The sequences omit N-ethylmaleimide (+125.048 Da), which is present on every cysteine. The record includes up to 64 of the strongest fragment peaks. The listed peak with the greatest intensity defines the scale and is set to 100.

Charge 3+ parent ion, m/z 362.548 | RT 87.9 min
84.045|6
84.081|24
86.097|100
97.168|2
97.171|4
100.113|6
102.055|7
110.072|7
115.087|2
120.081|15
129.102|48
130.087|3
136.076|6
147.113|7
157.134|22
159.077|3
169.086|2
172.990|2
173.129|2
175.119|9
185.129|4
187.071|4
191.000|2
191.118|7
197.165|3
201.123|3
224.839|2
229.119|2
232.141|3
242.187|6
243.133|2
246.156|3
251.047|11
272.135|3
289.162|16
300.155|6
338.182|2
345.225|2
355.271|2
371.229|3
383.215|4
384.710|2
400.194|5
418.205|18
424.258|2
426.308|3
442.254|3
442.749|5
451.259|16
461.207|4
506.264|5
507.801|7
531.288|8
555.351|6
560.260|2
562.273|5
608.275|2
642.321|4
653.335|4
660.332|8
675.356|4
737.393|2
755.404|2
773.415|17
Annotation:
175.119  y1 +R
289.162  y2 +N
418.205  y3 +E
531.288  y4 +L
660.332  y5 +E
773.415  y6 +L
451.259  y7++ +K
507.801  y8++ +L
185.129  b2 +AL
426.308  b4 +KL
555.351  b5 +E
272.135  y2-NH3
400.194  y3-H2O
642.321  y5-H2O
755.404  y6-H2O
442.254  y7-H2O++
442.749  y7-NH3++
157.134  a2
242.187  int LK
243.133  int LE
355.271  int LKL
371.229  int KLE
84.045  imm. E-H2O
84.081  imm. K-NH3
86.097  imm. L/I
102.055  imm. E
Top candidate: ALKLELENR - confident
Backbone bonds with an ion: 8 of 8
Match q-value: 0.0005
Taxon: Drosophila melanogaster
Observed mass: 1084.622 Da
Order taken from the database: none

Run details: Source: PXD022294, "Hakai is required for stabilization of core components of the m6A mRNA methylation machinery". Species: Drosophila melanogaster. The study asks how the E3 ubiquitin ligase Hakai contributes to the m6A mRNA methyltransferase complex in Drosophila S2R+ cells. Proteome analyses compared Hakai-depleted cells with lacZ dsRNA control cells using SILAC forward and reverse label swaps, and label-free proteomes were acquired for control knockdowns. Sample conditions: strain: S2R+; material: cells; genotype: control knockdown (lacZ dsRNA). Cleavage enzyme: trypsin. Which instrument and fragmentation? Q Exactive Plus and HCD.